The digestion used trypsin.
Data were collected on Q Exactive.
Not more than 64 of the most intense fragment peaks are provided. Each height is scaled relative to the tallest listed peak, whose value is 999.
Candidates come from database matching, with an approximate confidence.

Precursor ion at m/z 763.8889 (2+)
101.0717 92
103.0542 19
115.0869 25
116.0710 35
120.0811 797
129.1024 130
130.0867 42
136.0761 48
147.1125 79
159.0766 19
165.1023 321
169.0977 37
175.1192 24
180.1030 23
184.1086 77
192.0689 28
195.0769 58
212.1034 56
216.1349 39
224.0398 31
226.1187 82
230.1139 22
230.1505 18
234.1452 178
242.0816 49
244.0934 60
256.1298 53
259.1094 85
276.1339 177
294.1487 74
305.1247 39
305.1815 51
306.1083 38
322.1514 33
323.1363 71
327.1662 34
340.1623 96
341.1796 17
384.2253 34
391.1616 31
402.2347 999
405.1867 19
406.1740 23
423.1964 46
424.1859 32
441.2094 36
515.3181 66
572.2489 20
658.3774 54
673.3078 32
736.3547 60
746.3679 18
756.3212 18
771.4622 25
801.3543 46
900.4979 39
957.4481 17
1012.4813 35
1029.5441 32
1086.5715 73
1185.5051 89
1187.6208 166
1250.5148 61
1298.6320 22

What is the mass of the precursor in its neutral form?
Result 1525.763 Da; calc: (m/z − 1.00728) × 2.

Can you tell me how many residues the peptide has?
14 residues.

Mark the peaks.
immonium Q 101.0717; y1-H2O 129.1024; y1-NH3 130.0867; y1 147.1125; internal-TG 159.0766; internal-PA 169.0977; a2 184.1086; b2-NH3 195.0769; b2 212.1034; y2-H2O 216.1349; internal-PQ 226.1187; internal-QT 230.1139; y2 234.1452; internal-PAS 256.1298; y3 305.1815; b3-H2O 322.1514; b3-NH3 323.1363; internal-PQT 327.1662; b3 340.1623; y4-H2O 384.2253; y4 402.2347; b4-H2O 423.1964; b4-NH3 424.1859; b4 441.2094; y5 515.3181; y6 658.3774; b7 756.3212; y7 771.4622; y8 900.4979; y9 1029.5441; y10 1086.5715; y11 1187.6208

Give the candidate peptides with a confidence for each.
NPQTGEEIE[Methyl]IPASK [strong, 90%]

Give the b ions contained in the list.
b2, b3, b4 and b7.

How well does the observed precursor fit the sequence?
Calculated m/z 763.8885 implies an error of +0.6 ppm.

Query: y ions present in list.
y1, y2, y3, y4, y5, y6, y7, y8, y9, y10 and y11.

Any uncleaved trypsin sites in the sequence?
The peptide contains none.